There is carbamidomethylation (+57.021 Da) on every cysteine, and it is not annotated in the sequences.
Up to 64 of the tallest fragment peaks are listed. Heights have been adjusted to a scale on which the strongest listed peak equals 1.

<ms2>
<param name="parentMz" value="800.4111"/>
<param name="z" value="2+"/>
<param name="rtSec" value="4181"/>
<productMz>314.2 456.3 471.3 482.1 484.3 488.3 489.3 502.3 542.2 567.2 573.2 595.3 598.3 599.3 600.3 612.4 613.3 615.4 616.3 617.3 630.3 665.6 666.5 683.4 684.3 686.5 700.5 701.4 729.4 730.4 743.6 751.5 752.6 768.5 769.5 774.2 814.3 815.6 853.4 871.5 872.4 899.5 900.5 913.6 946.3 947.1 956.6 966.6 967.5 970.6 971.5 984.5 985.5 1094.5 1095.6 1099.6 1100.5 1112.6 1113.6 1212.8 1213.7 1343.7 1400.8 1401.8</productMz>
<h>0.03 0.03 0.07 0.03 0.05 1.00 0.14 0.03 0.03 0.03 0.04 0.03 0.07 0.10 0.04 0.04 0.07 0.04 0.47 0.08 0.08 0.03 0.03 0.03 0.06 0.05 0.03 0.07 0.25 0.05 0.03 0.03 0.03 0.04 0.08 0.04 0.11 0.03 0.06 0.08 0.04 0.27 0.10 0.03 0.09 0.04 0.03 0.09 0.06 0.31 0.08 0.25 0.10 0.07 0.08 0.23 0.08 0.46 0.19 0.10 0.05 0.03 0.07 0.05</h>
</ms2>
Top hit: AQGMLEALGLQPSER (very strong)
Mods: none
Molecular formula: C67H114N20O23S
Mass error: -0.6 ppm
Intensity explained: 88%
From protein: hexokinase (HK3, A0A8V0Y5M6)
Protein positions: 489-503
Residues the ladder does not order: A1-Q2, P12-R15
Matched peaks:
y4-NH3: 471.3
b5-NH3: 484.3
y4: 488.3
y4 isotope: 489.3
y5-H2O: 598.3
y5-NH3: 599.3
y5-NH3 isotope: 600.3
b6-H2O: 612.4
b6-NH3: 613.3
y5: 616.3
y5 isotope: 617.3
b6: 630.3
b7-H2O: 683.4
b7-NH3: 684.3
b7: 701.4
y6: 729.4
y6 isotope: 730.4
y7-H2O: 768.5
y7-NH3: 769.5
b8: 814.3
b9-H2O: 853.4
b9: 871.5
b9 isotope: 872.4
y8: 899.5
y8 isotope: 900.5
a10: 956.6
b10-H2O: 966.6
y9: 970.6
y9 isotope: 971.5
b10: 984.5
b10 isotope: 985.5
b11-H2O: 1094.5
b11-NH3: 1095.6
y10: 1099.6
y10 isotope: 1100.5
b11: 1112.6
b11 isotope: 1113.6
y11: 1212.8
y11 isotope: 1213.7
y12: 1343.7
y13: 1400.8
y13 isotope: 1401.8

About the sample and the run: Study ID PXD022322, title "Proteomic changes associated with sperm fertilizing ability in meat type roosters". Sample species: Gallus gallus. Sample conditions: material: spermatozoa. Digestion enzyme: trypsin. These spectra were measured on LTQ Orbitrap Velos. Fragment tolerance: 0.5 m/z.